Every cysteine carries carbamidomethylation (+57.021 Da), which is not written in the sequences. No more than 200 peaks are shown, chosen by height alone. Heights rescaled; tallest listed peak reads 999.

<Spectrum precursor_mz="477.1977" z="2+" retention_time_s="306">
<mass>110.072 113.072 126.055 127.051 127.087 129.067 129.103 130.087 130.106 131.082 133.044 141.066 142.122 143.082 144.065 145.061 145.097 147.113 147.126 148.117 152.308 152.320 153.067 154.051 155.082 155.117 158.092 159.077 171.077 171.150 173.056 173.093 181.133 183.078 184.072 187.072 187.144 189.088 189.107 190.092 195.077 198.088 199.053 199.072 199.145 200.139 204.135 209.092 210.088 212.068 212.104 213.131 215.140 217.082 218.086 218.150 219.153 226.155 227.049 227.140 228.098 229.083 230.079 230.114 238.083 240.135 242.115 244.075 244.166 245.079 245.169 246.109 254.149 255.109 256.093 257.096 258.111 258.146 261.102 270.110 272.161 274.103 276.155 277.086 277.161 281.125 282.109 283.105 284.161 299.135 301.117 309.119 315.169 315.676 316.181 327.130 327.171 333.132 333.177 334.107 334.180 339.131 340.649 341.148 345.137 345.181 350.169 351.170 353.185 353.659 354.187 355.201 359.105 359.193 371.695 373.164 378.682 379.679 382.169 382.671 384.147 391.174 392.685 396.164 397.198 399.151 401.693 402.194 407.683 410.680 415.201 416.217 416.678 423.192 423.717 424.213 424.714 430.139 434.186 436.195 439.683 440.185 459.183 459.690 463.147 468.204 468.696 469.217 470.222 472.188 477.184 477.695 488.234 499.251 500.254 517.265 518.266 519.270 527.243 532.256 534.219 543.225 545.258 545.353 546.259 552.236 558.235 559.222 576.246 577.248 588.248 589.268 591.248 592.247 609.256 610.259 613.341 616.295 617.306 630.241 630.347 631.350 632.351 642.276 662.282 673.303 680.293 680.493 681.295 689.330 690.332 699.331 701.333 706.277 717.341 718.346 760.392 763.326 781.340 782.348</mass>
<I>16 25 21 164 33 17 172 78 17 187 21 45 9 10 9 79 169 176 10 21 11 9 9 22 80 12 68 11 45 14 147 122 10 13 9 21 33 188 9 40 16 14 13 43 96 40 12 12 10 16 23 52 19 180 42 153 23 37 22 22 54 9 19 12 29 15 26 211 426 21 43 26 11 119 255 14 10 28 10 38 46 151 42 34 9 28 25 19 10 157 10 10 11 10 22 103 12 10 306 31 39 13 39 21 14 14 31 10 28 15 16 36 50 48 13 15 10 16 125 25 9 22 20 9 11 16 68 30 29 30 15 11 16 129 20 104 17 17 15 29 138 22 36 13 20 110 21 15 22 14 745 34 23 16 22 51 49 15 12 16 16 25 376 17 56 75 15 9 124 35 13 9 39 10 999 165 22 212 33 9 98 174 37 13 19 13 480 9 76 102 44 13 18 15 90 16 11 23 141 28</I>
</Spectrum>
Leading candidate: GDTAGEM[+15.9949]EK, probability 99%
Error: +0.1 ppm
Cleavages seen: 7 of 8
Peak identities: 609.256 is y5 | 680.293 is y6 | 545.258 is y5-CH4SO | 256.093 is b3-H2O | 616.295 is y6-CH4SO | 147.113 is y1 | 129.103 is y1-H2O | 610.259 is y5 iso1 | 274.103 is b3 | 173.056 is b2 | 781.340 is y7 | 439.683 is y8-H2O++ | 423.192 is y3 | 382.169 is y7-H2O++ | 327.130 is b4-H2O | 717.341 is y7-CH4SO | 145.061 is a2 | 130.087 is y1-NH3 | 681.295 is y6 iso1 | 552.236 is y4 | 546.259 is y5-CH4SO iso1 | 359.193 is y3-CH4SO | 276.155 is y2 | 340.649 is y6++ | 591.248 is y5-H2O | 334.107 is int. GEM[+15.9949] | 258.146 is y2-H2O | 782.348 is y7 iso1 | 246.109 is a3 | 382.671 is y7-H2O++ iso1 | 212.104 is int. TAG-H2O | 763.326 is y7-H2O | 488.234 is y4-CH4SO | 391.174 is y7++ | 440.185 is y8-H2O++ iso1 | 148.117 is y1 iso1 | 341.148 is y6++ iso1 | 463.147 is int. GEM[+15.9949]E | 662.282 is y6-H2O | 130.106 is y1-H2O iso1 | 718.346 is y7-CH4SO iso1 | 534.219 is y4-H2O | 345.137 is b4 | 257.096 is b3-H2O iso1 | 230.114 is int. TAG | 592.247 is y5-H2O iso1 | 258.111 is int. AGE | 277.161 is y2 iso1

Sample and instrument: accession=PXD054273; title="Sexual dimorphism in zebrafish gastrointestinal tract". Sample organism: Danio rerio. The sample: material: gastrointestinal tract. The sample was digested using trypsin. Data were collected with HCD fragmentation on Q Exactive HF.